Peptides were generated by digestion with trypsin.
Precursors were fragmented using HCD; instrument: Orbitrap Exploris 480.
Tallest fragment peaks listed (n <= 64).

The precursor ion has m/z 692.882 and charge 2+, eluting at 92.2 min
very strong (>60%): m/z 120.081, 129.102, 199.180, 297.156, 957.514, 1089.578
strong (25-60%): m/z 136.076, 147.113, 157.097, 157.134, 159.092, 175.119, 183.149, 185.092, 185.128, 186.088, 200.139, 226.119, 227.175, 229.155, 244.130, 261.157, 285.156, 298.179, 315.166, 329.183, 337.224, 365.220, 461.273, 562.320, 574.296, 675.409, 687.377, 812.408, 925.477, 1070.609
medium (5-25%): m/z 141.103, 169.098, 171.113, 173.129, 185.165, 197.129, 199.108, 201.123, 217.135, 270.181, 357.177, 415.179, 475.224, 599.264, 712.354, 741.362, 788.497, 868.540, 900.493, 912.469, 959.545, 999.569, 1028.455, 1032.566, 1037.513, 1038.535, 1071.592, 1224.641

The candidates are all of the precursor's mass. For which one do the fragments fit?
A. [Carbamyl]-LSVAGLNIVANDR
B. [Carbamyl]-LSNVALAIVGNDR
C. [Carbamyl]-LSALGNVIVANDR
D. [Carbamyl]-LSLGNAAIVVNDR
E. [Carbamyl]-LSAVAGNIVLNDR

C; [Carbamyl]-LSALGNVIVANDR. Ion matches (b and y): 6 for A, 3 for B, 10 for C, 3 for D and 7 for E.

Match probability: 0.85
Assignments: 175.119 = y1+, 475.224 = y4+, 574.296 = y5+, 687.377 = y6+, 900.493 = y8+, 957.514 = y9+, 1070.609 = y10+, 157.097 = b1+, 244.130 = b2+, 315.166 = b3+, 562.320 = y11-H2O++, 226.119 = b2-H2O+, 297.156 = b3-H2O+, 129.102 = a1+, 285.156 = internal LGN, 329.183 = internal SALG